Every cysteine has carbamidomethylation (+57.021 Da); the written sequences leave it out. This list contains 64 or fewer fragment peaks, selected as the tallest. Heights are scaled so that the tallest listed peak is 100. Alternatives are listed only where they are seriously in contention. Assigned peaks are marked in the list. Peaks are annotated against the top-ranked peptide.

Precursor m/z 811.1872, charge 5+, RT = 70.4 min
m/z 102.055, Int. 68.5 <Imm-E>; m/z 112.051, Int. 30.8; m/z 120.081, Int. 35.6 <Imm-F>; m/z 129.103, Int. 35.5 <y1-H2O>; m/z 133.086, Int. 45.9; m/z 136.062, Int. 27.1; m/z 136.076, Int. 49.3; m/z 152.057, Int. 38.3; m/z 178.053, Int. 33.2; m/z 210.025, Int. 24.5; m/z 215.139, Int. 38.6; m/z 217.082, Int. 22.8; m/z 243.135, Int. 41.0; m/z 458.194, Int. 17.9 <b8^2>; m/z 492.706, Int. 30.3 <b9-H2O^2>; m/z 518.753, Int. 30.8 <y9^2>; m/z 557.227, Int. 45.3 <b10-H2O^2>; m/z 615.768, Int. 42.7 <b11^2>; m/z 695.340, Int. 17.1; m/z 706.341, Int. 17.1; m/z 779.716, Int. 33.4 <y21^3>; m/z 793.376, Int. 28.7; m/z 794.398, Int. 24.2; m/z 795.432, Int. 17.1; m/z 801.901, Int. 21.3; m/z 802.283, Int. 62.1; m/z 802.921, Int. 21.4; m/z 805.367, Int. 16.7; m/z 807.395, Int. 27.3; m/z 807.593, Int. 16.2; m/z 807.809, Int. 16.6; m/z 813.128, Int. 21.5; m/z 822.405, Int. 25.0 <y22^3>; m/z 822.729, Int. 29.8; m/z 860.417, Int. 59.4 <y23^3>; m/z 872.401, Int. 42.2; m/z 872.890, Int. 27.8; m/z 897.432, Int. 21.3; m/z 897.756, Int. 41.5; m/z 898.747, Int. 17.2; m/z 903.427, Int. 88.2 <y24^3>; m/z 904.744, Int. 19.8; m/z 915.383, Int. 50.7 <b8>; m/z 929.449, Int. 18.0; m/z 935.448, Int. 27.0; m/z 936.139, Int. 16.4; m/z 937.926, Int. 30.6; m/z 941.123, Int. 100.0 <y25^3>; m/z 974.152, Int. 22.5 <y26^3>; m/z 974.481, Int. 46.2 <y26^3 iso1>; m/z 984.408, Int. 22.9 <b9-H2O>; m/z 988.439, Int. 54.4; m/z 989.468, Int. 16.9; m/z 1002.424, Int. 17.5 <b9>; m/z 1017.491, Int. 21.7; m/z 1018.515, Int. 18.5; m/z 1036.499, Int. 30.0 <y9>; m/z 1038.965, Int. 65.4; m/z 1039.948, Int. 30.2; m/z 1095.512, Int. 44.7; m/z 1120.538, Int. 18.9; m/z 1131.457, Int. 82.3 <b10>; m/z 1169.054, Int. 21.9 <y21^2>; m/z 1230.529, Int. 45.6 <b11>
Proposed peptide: HSGFEDELSEVLENQSSQAELKEAVEEPSSKDVM[Oxidation]EK picked at isotope +1
Probability: 0.75
Next best: HSGFEDELSEVLEN[Deamidated]QSSQAELKEAVEEPSSKDVM[Oxidation]EK (0.10); something else (0.15)
Measured neutral mass: 4050.900 Da (M+1 peak)

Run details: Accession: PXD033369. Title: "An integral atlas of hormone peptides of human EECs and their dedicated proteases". This sample is of Homo sapiens origin. Recorded for this sample: genotype: CPE knockout. The sample was digested using trypsin. The measurements were made on Orbitrap Exploris 480.